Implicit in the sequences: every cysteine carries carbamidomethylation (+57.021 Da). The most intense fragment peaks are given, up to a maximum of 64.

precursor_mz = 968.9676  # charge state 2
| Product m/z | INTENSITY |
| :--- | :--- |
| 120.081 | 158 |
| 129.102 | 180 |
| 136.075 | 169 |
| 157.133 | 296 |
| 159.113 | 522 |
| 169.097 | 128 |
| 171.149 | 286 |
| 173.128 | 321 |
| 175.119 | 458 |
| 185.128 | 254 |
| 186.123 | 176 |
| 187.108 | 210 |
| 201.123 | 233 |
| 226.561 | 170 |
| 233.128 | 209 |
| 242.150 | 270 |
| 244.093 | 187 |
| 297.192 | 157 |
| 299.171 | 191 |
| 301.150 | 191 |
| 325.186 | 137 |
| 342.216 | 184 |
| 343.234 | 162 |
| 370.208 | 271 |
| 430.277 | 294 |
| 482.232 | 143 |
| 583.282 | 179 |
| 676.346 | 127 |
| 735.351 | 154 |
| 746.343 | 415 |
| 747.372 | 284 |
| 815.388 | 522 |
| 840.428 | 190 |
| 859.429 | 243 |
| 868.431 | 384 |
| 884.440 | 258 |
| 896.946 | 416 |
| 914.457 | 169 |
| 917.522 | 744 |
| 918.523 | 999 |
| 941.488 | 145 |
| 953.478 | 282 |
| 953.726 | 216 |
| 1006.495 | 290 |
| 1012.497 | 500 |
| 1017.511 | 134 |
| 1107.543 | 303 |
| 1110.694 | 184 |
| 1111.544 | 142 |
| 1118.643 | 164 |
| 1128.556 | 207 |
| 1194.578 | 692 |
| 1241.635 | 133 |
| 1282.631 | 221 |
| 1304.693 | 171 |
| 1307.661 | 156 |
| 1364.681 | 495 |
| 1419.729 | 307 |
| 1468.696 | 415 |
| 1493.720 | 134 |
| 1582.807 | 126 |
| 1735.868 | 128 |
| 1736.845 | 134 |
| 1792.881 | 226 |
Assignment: SLENEGLSTFIYTGSYR (confident, 99%)
Modified residues: none; Error: -0.4 ppm; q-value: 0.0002; From protein: Isoaspartyl dipeptidase (Ferpe_1634, H9UDV0); Species: Fervidobacterium pennivorans; Observed mass: 1935.921 Da; Residues whose order the peaks leave open: S1-L2, E3-N4, G14-Y16
Marked peaks:
* 120.081 = F immonium
* 136.075 = Y immonium
* 173.128 = a2
* 175.119 = y1
* 201.123 = b2
* 482.232 = y4
* 583.282 = y5
* 746.343 = y6
* 747.372 = y13 2+
* 859.429 = y7
* 1006.495 = y8
* 1107.543 = y9
* 1194.578 = y10
* 1307.661 = y11
* 1364.681 = y12
* 1493.720 = y13
Probable co-eluting peptide: AIGAGLAM[Oxidation]GIGAIGPGIGEGNVGAHAMDAIAR, 3+, precursor 968.83. Ions: b2 185.128, b3 242.150, b5 370.208, y4 430.277, y6 676.346, y8 884.440, y10 1012.497, y13 1282.631, y15 1468.696, y19 1792.881

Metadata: The material is from Fervidobacterium pennivorans DSM 9078. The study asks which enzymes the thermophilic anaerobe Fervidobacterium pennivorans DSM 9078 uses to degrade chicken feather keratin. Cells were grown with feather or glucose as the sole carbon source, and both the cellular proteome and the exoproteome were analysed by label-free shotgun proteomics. Conditions of this sample: strain: DSM 9078; genome: CP003260. Enzyme: trypsin. The instrument used was Orbitrap Exploris 480.